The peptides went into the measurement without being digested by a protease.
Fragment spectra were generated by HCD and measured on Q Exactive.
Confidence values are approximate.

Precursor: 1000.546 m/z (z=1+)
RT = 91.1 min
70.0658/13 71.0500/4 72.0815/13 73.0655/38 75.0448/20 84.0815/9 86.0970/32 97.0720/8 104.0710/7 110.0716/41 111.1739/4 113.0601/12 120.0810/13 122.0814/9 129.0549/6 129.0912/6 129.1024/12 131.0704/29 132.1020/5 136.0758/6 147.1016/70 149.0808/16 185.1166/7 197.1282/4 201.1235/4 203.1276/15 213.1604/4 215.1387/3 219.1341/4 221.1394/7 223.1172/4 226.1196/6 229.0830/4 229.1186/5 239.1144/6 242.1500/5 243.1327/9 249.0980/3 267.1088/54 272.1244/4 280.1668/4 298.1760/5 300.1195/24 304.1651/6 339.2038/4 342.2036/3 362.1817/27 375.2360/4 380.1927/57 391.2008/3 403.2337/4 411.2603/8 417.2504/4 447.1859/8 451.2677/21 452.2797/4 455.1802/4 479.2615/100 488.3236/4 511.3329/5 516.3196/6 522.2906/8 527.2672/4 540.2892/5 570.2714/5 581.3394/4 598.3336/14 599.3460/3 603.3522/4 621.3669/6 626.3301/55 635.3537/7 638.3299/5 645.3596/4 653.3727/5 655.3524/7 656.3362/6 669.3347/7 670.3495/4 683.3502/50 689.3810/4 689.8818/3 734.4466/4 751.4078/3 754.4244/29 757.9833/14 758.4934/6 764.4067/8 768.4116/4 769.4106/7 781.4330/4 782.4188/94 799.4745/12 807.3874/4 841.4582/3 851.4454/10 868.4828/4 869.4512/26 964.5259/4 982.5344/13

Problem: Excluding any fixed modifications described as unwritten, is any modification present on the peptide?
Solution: None to report.

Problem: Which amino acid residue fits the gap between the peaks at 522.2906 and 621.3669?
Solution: Here the gap is 99.0763, a match for valine (V) with its residue mass of 99.0684.

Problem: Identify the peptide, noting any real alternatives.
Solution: HELVFGVSL 0.99

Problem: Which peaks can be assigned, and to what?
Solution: y1+ (132.10); y2+ (219.13); y5+ (522.29); y6+ (621.37); y7+ (734.45); b2+ (267.11); b3+ (380.19); b4+ (479.26); b5+ (626.33); b6+ (683.35); b7+ (782.42); b8+ (869.45); y2-H2O+ (201.12); y6-H2O+ (603.35); b7-H2O+ (764.41); b8-H2O+ (851.45); a2+ (239.11); a4+ (451.27); a5+ (598.33); a6+ (655.35); a7+ (754.42); a8+ (841.46); precursor-H2O+ (982.53); LV internal (213.16); EL-CO internal (215.14); EL internal (243.13); VFG internal (304.17); ELV internal (342.20); FGVS internal (391.20); VFGV internal (403.23); LVFG internal (417.25); imm V (72.08); imm L/I (86.10); imm H (110.07); imm F (120.08)

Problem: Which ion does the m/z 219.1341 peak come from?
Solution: Ion: y2+. m/z: 219.1341. Corresponds to the last 2 residues (SL), charge 1+.

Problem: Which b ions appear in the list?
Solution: b2, b3, b4, b5, b6, b7 and b8.